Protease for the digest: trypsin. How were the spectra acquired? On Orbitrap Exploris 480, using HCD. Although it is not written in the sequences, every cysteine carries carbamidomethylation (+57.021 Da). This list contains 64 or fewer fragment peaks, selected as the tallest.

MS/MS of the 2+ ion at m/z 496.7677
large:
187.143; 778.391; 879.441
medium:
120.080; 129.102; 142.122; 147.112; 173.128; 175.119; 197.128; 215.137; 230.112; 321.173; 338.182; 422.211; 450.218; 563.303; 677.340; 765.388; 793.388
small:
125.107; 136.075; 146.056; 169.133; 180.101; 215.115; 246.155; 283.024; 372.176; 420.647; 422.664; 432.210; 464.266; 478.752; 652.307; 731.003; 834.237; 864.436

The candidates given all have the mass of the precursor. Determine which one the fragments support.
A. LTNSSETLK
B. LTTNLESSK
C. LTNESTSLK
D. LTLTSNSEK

Answer: B, LTTNLESSK. Ion matches (b and y): 4 for A, 8 for B, 4 for C and 4 for D.

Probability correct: 0.99
Identified fragments:
129.10  y1-H2O
147.11  y1
187.14  a2
197.13  b2-H2O
215.14  b2
321.17  y3
432.21  y4-H2O
450.22  y4
563.30  y5
677.34  y6
778.39  y7
879.44  y8